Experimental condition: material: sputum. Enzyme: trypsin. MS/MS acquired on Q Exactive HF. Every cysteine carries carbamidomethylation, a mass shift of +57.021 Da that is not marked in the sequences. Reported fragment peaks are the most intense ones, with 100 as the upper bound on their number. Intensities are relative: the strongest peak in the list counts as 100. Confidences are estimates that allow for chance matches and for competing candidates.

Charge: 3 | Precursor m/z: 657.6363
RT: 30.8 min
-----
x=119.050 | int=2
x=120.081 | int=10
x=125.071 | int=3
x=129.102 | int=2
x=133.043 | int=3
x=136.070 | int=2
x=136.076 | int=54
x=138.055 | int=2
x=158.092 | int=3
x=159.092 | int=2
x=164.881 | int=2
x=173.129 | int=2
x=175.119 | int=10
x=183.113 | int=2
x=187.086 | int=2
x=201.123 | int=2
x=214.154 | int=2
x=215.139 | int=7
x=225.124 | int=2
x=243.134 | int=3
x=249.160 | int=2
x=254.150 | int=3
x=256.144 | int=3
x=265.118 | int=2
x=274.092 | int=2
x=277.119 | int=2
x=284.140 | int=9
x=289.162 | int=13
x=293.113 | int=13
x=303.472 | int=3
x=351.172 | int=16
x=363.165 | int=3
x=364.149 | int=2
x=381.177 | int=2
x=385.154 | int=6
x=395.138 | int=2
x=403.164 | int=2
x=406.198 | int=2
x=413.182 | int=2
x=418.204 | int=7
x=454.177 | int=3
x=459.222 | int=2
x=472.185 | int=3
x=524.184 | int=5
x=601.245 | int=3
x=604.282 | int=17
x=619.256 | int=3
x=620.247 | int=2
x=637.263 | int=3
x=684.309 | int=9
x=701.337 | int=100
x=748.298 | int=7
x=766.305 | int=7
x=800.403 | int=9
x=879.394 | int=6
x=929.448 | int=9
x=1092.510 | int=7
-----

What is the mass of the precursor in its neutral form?
The m/z less the proton mass (1.00728), all multiplied by 3, is 1969.887 Da.

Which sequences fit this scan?
Q(+0.98)LCSFEIYEVPWENR
Confidence: 98%

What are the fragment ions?
- 701.337: y(5)
- 136.076: imm(Y)
- 604.282: y(4)
- 351.172: y(5)^2+
- 289.162: y(2)
- 293.113: YE internal
- 175.119: y(1)
- 120.081: imm(F)
- 284.140: PW internal
- 929.448: y(7)
- 800.403: y(6)
- 684.309: y(5)-17
- 418.204: y(3)
- 215.139: a(2)
- 766.305: b(6)
- 748.298: b(6)-18
- 1092.510: y(8)
- 385.154: b(3)-18
- 879.394: b(7)
- 524.184: CSFE internal
- 256.144: PW-28 internal
- 133.043: imm(C(cam))
- 472.185: b(4)-18
- 637.263: b(5)
- 243.134: b(2)
- 619.256: b(5)-18
- 158.092: y(1)-17
- 364.149: SFE internal
- 277.119: FE internal
- 395.138: CSF internal
- 265.118: YE-28 internal
- 413.182: PWE internal
- 403.164: b(3)
- 225.124: b(2)-18
- 406.198: EIY internal
- 159.092: imm(W)

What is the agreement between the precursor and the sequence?
Compared with the calculated m/z (657.6366), the error amounts to -0.5 ppm.